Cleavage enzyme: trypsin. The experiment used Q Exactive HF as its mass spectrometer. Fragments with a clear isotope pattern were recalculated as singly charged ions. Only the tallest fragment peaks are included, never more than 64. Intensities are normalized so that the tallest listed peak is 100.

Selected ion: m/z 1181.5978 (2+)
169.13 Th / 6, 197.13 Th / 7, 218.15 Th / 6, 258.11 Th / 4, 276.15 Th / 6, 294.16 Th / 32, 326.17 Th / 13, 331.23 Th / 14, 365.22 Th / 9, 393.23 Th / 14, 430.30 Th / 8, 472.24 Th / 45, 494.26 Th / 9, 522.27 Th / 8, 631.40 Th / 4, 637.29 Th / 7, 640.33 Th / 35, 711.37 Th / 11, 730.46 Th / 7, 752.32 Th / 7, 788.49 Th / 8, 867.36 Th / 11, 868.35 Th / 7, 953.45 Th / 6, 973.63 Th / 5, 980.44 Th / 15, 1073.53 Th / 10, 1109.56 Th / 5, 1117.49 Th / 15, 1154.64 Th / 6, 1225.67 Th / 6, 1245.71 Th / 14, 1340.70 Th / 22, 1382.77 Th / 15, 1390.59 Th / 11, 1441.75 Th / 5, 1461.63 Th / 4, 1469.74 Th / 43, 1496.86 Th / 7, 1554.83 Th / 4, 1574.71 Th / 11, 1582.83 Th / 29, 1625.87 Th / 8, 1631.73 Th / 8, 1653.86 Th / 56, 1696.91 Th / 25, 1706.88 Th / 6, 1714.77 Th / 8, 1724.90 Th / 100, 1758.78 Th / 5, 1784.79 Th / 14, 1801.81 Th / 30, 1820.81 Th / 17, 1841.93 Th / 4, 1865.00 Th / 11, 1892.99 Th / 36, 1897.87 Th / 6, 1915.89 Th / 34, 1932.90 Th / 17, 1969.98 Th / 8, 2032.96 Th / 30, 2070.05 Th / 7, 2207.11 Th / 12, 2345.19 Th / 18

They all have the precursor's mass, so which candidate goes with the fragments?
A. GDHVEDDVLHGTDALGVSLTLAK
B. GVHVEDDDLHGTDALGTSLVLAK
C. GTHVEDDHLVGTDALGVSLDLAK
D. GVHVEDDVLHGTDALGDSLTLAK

B, i.e. GVHVEDDDLHGTDALGTSLVLAK. Matching the b and y ions to the spectrum gives 12 for A, 19 for B, 2 for C and 8 for D.

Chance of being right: 99%
Peak assignments:
- 218.15: y2
- 276.15: b3-H2O
- 294.16: b3
- 331.23: y3
- 393.23: b4
- 430.30: y4
- 522.27: b5
- 637.29: b6
- 752.32: b7
- 788.49: y8
- 980.44: b9
- 1117.49: b10
- 1245.71: y13
- 1382.77: y14
- 1390.59: b13
- 1461.63: b14
- 1574.71: b15
- 1631.73: b16
- 1714.77: b17-H2O
- 1801.81: b18-H2O
- 1932.90: b19
- 1969.98: y19